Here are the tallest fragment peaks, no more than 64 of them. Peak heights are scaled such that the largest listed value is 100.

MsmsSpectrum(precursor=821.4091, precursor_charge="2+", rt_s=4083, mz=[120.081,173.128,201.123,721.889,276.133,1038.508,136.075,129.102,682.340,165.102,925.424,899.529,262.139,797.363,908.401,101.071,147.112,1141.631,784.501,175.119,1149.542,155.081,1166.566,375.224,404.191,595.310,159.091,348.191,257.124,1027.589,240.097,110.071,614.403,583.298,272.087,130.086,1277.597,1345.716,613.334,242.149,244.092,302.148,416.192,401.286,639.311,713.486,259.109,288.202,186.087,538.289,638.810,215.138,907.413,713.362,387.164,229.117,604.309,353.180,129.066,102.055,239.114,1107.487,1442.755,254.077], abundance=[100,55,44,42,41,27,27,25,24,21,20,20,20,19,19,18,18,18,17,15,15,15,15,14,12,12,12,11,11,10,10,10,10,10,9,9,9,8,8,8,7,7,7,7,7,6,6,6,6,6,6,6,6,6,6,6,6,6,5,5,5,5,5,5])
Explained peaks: Q immonium at 101.071, F immonium at 120.081, y1-H2O at 129.102, y1-NH3 at 130.086, Y immonium at 136.075, y1 at 147.112, a2 at 173.128, b2 at 201.123, int(LD) at 229.117, int(QI) at 242.149, int(QD) at 244.092, int(QQ) at 257.124, y2 at 262.139, int(FQ) at 276.133, b3 at 348.191, y3 at 375.224, int(FQQ) at 404.191, y4 at 538.289, y5 at 595.310, b5 at 604.309, y11-H2O 2+ at 638.810, y11-H2O 2+ iso1 at 639.311, y6 at 682.340, y7 at 797.363, y8-H2O at 907.413, y8-NH3 at 908.401, y8 at 925.424, y9 at 1038.508, y10-NH3 at 1149.542, y10 at 1166.566, y11-NH3 at 1277.597
Suggested sequence: SLFQQIQDSGYLDK (confidence 99%)
Calculated mass: 1640.8046 Da
Share of listed intensity explained: 65%
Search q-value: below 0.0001
From protein: Caprin homolog (Capr, Q9I7D3)
Position in protein: 293-306
Protein's organism: Drosophila melanogaster
Stretches of unproven order: S1-L2

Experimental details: Species of origin: Drosophila melanogaster. Proteins were proteolysed with trypsin. How were the spectra acquired? On Q Exactive, using HCD.